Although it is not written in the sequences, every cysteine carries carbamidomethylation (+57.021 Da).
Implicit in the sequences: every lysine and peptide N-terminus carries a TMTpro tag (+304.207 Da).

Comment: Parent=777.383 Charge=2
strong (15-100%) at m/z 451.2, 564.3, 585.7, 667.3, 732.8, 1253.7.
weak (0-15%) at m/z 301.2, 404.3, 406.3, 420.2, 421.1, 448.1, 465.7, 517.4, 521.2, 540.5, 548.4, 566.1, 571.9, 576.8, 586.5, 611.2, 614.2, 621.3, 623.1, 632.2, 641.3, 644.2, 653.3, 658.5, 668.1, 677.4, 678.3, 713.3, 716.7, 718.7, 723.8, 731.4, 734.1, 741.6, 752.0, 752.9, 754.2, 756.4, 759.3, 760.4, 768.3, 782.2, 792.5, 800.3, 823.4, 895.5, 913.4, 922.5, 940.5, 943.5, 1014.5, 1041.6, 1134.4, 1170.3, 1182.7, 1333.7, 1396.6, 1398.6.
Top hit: DGHVSLQEYMA
Probability: 99%
Other candidates: none
Backbone bonds with an ion: 9 of 10
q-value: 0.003
Measured neutral mass: 1552.751 Da
Cleavage: one end was not made by the enzyme
Peak identities:
641.3	y(5)
754.2	y(6)
420.2	b(1)
614.2	b(3)
713.3	b(4)
800.3	b(5)
913.4	b(6)
1041.6	b(7)
521.2	b(7)++
585.7	b(8)++
1333.7	b(9)
667.3	b(9)++
732.8	b(10)++
823.4	y(7)-H2O
922.5	y(8)-H2O
782.2	b(5)-H2O
895.5	b(6)-H2O
768.3	p-H2O++

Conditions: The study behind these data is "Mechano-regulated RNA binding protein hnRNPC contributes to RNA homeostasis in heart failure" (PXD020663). Sample from Homo sapiens. The peptides come from proteins digested with trypsin. Mass spectrometer: Orbitrap Fusion Lumos. Fragmentation method: CID. Fragment tolerance: 0.5 m/z.